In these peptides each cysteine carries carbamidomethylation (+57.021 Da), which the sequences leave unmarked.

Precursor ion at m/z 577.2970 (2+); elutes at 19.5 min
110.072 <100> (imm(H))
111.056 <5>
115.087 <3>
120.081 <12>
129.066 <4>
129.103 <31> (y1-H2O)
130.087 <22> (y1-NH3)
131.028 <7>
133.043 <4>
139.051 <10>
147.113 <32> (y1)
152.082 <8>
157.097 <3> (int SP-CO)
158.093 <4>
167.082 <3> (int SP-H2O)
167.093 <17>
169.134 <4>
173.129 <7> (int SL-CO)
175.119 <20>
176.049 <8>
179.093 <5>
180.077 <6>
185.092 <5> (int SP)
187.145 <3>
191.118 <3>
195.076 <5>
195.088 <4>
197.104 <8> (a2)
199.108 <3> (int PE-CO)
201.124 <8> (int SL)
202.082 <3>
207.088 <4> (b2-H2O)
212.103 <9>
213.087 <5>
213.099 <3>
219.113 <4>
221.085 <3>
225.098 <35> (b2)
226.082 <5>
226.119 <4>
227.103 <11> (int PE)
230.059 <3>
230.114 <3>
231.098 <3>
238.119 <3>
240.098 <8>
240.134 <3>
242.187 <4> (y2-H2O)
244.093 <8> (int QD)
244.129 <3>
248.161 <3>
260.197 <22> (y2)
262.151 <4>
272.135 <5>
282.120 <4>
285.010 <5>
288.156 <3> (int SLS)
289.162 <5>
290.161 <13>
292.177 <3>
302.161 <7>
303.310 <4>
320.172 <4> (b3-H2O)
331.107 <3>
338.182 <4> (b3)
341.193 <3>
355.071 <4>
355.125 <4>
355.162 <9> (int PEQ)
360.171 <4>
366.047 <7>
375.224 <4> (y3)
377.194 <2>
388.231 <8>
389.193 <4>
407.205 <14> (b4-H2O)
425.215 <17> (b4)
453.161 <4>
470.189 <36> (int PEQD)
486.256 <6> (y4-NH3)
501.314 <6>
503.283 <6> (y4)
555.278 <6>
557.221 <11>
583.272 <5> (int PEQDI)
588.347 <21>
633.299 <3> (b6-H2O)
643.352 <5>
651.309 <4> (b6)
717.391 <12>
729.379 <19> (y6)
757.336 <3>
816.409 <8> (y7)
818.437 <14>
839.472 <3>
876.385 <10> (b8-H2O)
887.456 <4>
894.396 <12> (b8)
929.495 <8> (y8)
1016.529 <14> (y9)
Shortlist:
* HSLSPEQDIK: very high
Elemental formula: C49H80N14O18; Theoretical neutral mass: 1152.5775 Da; Intensity explained: 57%; Backbone bonds with an ion: 8 of 9; Observed mass: 1152.579 Da

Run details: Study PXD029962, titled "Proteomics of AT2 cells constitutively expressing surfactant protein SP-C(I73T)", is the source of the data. Material from Mus musculus was analysed. Sample details: strain: C57BL/6J; material: isolated lung alveolar type 2 cells; genotype: wild type (WT/CreERT). Digestion: trypsin. Which instrument and fragmentation? Q Exactive HF and HCD.